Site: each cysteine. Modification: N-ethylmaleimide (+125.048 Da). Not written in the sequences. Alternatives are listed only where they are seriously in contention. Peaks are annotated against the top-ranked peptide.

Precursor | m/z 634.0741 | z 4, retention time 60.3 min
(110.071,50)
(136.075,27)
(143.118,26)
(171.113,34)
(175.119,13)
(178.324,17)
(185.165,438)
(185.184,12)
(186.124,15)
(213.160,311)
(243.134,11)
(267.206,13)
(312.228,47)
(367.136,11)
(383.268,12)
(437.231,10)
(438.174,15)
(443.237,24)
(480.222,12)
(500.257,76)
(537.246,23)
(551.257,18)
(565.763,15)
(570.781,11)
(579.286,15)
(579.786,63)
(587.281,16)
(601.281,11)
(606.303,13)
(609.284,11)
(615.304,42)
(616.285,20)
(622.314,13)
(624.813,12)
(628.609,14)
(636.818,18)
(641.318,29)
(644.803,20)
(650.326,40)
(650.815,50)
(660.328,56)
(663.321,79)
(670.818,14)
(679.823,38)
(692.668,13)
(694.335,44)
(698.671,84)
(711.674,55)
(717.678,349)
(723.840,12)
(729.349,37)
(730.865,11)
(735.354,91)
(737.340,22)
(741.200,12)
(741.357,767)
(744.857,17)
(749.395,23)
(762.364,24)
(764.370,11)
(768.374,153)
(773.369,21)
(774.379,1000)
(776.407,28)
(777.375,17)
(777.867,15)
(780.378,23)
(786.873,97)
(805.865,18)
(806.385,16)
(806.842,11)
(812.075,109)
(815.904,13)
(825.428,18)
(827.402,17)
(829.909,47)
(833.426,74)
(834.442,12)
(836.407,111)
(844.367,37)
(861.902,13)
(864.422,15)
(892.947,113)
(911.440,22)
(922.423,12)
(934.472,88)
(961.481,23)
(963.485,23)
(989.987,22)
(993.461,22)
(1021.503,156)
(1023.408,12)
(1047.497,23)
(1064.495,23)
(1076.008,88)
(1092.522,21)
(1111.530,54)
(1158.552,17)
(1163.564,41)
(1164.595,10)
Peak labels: 175.119 (y1), 443.237 (y4), 500.257 (y5), 663.321 (y6), 776.407 (y7), 833.426 (y8), 934.472 (y9), 1021.503 (y10), 579.786 (y11^2), 615.304 (y12^2), 679.823 (y13^2), 737.340 (y14^2), 786.873 (y15^2), 836.407 (y16^2), 892.947 (y17^2), 961.481 (y18^2), 641.318 (y18^3), 989.987 (y19^2), 660.328 (y19^3), 1047.497 (y20^2), 698.671 (y20^3), 1076.008 (y21^2), 717.678 (y21^3), 1111.530 (y22^2), 741.357 (y22^3), 774.379 (y23^3), 812.075 (y24^3), 213.160 (b2), 312.228 (b3), 383.268 (b4), 749.395 (b8), 570.781 (y11-H2O^2), 606.303 (y12-H2O^2), 670.818 (y13-H2O^2), 777.867 (y15-H2O^2), 827.402 (y16-H2O^2), 185.165 (a2), 143.118 (int VA-CO), 171.113 (int VA), 367.136 (int GN(deam)GH), 110.071 (H immonium), 136.075 (Y immonium)
Sequences that fit:
1. VLVAGN(deam)GHLVVDEAHSTGLYGPNGR, 0.98
Modified residues: deamidation on N6; Chemical formula: C110H173N33O36; Precursor mass error: -1.9 ppm; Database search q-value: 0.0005; Measured neutral mass: 2532.267 Da

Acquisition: Species in the dataset: Yarrowia lipolytica and Rhodotorula toruloides. Sample conditions: strain: IFO0880; material: cells; method: label-free data-dependent acquisition, Orbitrap Fusion Lumos. Protease for the digest: trypsin. Fragmentation: HCD.